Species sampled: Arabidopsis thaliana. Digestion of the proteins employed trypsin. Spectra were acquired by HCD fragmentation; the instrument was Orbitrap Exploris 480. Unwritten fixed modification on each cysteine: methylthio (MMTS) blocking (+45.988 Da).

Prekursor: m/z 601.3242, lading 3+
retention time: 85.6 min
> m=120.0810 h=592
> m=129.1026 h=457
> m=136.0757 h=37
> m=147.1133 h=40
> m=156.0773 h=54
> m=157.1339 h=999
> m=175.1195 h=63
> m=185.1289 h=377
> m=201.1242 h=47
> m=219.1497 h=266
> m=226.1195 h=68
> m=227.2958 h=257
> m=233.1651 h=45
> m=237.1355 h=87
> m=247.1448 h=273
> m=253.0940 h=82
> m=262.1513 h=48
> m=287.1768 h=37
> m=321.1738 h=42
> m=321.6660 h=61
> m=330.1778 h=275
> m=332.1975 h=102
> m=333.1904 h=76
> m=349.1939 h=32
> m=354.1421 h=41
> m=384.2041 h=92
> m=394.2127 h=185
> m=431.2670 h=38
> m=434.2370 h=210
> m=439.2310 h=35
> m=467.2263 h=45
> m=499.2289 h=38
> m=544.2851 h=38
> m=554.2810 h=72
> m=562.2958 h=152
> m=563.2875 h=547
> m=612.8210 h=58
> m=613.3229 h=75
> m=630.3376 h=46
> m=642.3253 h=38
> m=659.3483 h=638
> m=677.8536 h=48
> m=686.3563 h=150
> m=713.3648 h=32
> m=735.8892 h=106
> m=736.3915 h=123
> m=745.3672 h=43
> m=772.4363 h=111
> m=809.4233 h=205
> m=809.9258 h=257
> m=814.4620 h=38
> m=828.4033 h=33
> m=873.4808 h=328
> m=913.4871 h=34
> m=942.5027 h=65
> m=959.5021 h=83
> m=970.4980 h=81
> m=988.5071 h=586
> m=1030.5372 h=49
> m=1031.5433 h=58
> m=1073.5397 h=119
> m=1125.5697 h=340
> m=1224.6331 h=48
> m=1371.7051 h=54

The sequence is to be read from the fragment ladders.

The precursor appears at m/z 601.3242 with charge 3+; its neutral mass is 1800.951 Da.

The y series goes from the C-terminus, and its starting value is water plus a proton (19.018):
y1 175.1195: +156.1017 = R
y2 262.1513: +87.0318 = S
y3 333.1904: +71.0391 = A
y4 434.2370: +101.0466 = T
y5 562.2958: +128.0588 = Q
y6 659.3483: +97.0525 = P
y7 772.4363: +113.0880 = L/I
y8 873.4808: +101.0445 = T
y9 988.5071: +115.0263 = possibly D
y10 1125.5697: +137.0626 = H
y11 1224.6331: +99.0634 = V
y12 1371.7051: +147.0720 = F
Last y ion to MH+: 430.25 = unidentified residues

From a start of one proton (1.007), the b ions read from the N-terminal end:
b2 185.1289: +184.1216 = a gap that fits A + L/I (order open)
b3 332.1975: +147.0686 = F
b4 431.2670: +99.0695 = V
b? 814.4620: +383.1950 = unidentified residues
b? 1030.5372: +216.0752 = a gap that fits D + T, or E + S (order open)

Result: [gap 184.1216]FVFVH[gap 115.0263]TLPQTASR, incomplete where a mass is shown. Each L may be isoleucine.

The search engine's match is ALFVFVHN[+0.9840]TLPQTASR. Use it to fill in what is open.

Gap 184.1216 -> AL (184.121)
Gap 115.0263 -> N[+0.9840] (115.027)
Peptide mass: 1800.952 Da (calculated).

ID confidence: 0.99
Fragment assignments: 175.1195: y1, 262.1513: y2, 333.1904: y3, 434.2370: y4, 562.2958: y5, 659.3483: y6, 330.1778: y6^2+, 772.4363: y7, 873.4808: y8, 988.5071: y9, 1125.5697: y10, 563.2875: y10^2+, 1224.6331: y11, 612.8210: y11^2+, 1371.7051: y12, 686.3563: y12^2+, 735.8892: y13^2+, 809.4233: y14^2+, 185.1289: b2, 332.1975: b3, 431.2670: b4, 814.4620: b7, 1030.5372: b9, 544.2851: y5-H2O, 642.3253: y6-NH3, 321.1738: y6-H2O^2+, 321.6660: y6-NH3^2+, 970.4980: y9-H2O, 554.2810: y10-H2O^2+, 157.1339: a2, 219.1497: internal-FV-CO, 226.1195: internal-PQ, 237.1355: internal-VH, 247.1448: internal-FV, 253.0940: internal-HN[+0.9840], 354.1421: internal-HN[+0.9840]T, 384.2041: internal-FVH, 394.2127: internal-FVF, 467.2263: internal-HN[+0.9840]TL, 499.2289: internal-FVHN[+0.9840], 120.0810: Imm-F, 613.3229: y11^2+ M+1, 736.3915: y13^2+ M+1, 809.9258: y14^2+ M+1, 1031.5433: b9 M+1